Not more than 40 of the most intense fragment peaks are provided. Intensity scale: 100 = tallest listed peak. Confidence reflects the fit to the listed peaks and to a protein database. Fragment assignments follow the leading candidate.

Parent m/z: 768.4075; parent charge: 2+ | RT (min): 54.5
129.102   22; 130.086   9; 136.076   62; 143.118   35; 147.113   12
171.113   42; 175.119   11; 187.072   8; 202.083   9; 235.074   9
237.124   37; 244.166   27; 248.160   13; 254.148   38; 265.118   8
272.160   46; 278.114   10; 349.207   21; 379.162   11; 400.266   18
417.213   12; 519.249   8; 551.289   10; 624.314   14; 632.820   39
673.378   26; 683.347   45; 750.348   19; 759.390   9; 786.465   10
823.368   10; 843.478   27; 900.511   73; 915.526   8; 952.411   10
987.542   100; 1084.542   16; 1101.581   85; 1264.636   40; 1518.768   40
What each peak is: {"y1": 147.113, "y2": 244.166, "y3": 400.266, "y5": 673.378, "y6": 786.465, "y7": 843.478, "y8": 900.511, "y9": 987.542, "y10": 1101.581, "y10^2+": 551.289, "y11": 1264.636, "y11^2+": 632.820, "y12^2+": 683.347, "b2": 171.113, "b3": 272.160, "b8": 750.348, "y1-H2O": 129.102, "y1-NH3": 130.086, "y10-NH3": 1084.542, "y11-NH3^2+": 624.314, "b3-H2O": 254.148, "b4-H2O": 417.213, "a2": 143.118, "prec-H2O^2+": 759.390, "internal NS": 202.083, "internal TY-CO": 237.124, "internal TY": 265.118, "internal YN": 278.114, "internal TYN": 379.162, "immonium Y": 136.076}
Ranked matches:
1. GLTYNSGGLC[+57.0215]LRPK (prob. 90%)
Chemical formula: C66H110N20O20S | Monoisotopic mass: 1534.7926 Da | Matched intensity: 87% | Bonds covered: 11 of 13 | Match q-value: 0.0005 | Source protein: Cytosol aminopeptidase (S-Lap5, Q8T4F1) | Stretches of unproven order: G1-L2, C10-L11

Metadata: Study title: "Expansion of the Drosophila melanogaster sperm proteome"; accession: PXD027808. This one is from Drosophila melanogaster. The sample: strain: w1118; material: sperm from seminal vesicles; time: 7 days old; medium: cornmeal medium. Digest: trypsin. The measurements were made on Q Exactive.